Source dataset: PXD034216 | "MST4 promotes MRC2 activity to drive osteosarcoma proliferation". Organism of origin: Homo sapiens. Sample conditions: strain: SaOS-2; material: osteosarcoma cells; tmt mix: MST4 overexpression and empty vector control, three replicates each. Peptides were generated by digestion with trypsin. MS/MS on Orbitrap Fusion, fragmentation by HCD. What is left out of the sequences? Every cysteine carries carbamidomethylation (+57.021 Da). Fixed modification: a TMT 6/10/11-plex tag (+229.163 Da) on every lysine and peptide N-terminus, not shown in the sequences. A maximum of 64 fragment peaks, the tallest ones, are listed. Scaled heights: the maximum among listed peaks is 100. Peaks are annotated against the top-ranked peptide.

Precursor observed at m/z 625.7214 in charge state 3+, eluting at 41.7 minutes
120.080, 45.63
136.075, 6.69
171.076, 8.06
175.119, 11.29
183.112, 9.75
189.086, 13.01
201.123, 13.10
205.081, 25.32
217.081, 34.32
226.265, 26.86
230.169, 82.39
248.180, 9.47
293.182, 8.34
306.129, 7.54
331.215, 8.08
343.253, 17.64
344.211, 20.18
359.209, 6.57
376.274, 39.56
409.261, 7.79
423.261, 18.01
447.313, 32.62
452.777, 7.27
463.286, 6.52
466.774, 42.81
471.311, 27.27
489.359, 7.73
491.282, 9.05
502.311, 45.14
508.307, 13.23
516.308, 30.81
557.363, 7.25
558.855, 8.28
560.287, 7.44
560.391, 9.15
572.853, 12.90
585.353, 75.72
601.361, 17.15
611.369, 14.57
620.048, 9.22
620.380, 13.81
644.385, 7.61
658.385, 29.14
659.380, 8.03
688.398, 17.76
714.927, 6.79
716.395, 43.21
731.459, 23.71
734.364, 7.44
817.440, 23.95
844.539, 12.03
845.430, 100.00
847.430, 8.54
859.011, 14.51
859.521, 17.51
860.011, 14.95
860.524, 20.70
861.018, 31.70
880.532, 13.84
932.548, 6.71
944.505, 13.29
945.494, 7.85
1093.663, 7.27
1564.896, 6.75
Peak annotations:
230.169,tag ion
466.774,b4++
376.274,y1
447.313,y2
516.308,b5++
658.385,b8++
731.459,y5
423.261,b3++
601.361,b7++
620.380,precursor-NH3+++ isotope
572.853,b6++
844.539,y6
620.048,precursor-NH3+++
560.391,y3
331.215,a1
714.927,b9++
932.548,b4
359.209,b1
Possible peptides:
1) EKESVLGNLAK, probability 0.99
Mods: only the fixed ones | Precursor error: -1.2 ppm | Matched intensity: 32% | Organism: Homo sapiens